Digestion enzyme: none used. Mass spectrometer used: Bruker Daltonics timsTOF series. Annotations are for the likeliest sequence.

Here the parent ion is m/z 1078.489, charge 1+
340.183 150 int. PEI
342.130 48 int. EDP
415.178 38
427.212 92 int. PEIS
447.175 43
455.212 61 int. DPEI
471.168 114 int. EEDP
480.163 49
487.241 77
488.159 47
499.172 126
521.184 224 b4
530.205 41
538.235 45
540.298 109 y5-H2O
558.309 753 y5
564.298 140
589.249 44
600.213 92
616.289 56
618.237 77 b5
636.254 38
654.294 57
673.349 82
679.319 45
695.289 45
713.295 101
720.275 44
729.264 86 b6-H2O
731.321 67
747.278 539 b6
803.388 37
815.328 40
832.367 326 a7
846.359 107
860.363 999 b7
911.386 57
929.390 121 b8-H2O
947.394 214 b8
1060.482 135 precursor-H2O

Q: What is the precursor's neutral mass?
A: Mass (neutral) 1077.482 Da, computed as (m/z − 1.00728) × 1.

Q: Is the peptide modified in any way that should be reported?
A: No.

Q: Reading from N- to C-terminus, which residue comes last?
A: L/I (leucine or isoleucine).

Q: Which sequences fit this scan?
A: FEEDPEISL - near certain

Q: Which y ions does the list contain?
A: y5.

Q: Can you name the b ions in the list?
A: b4, b5, b6, b7 and b8.